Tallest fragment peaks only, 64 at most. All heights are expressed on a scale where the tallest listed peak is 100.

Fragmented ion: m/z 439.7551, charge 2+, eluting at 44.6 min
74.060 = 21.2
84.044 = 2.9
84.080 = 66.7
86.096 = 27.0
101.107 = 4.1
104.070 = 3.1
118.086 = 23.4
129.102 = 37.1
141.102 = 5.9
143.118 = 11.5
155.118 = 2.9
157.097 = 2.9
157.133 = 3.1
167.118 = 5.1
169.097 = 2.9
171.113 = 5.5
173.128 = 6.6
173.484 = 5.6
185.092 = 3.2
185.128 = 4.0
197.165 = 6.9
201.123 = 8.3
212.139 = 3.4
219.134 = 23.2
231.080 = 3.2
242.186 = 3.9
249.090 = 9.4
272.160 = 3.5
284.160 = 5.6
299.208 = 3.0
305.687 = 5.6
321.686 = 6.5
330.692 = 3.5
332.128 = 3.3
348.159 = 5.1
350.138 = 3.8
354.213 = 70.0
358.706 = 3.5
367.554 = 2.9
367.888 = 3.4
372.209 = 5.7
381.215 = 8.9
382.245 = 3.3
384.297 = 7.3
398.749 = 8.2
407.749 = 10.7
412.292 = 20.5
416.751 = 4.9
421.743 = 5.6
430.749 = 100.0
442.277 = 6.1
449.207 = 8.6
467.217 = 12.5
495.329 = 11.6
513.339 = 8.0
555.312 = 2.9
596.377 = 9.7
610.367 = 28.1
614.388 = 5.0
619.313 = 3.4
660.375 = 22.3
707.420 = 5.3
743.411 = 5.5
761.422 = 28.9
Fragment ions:
y1 +V: 118.086
y2 +T: 219.134
y4 +TM(ox): 467.217
b2 +KL: 242.186
b3 +G: 299.208
b4 +I: 412.292
b5 +T: 513.339
b6 +M(ox): 660.375
b6^2: 330.692
b7 +T: 761.422
b7^2: 381.215
y2-H2O: 201.123
y3-H2O: 348.159
y4-H2O: 449.207
y6-H2O: 619.313
b5-H2O: 495.329
b6-CH4SO: 596.377
b6-H2O^2: 321.686
b7-H2O: 743.411
b7-H2O^2: 372.209
a1: 101.107
a4: 384.297
precursor-H2O^2: 430.749
int(LG-CO): 143.118
int(LG): 171.113
int(TM(ox)-H2O): 231.080
int(TM(ox)): 249.090
int(GIT): 272.160
int(TM(ox)T-H2O): 332.128
int(TM(ox)T): 350.138
imm(T): 74.060
imm(K-NH3): 84.080
imm(L/I): 86.096
Leading candidate: KLGITM(ox)TV
Confidence: 99%
Next best: none close
Elemental formula: C38H71N9O12S | Calculated mass: 877.4943 Da | Precursor mass error: +1.5 ppm | Matched intensity: 65% | Backbone bonds with an ion: 6 of 7 | Protein: Endoplasmic reticulum aminopeptidase 1 (ERAP1, Q9NZ08) | Residues: 344-351 | Protein's organism: Homo sapiens | Observed mass: 877.496 Da

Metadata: Biological source: Homo sapiens. The sample: run type: fraction series; strain: SK-N-MC expressing HLA-A*02:01; material: cells; health: Ewing sarcoma; treatment: interferon gamma; dose: 100 IU/mL; time: 24 h; extract: HLA class I peptides (bb7.2 immunoprecipitation); fraction: 1. These peptides were analyzed without prior protease digestion. Fragment spectra were generated by HCD and measured on Orbitrap Fusion.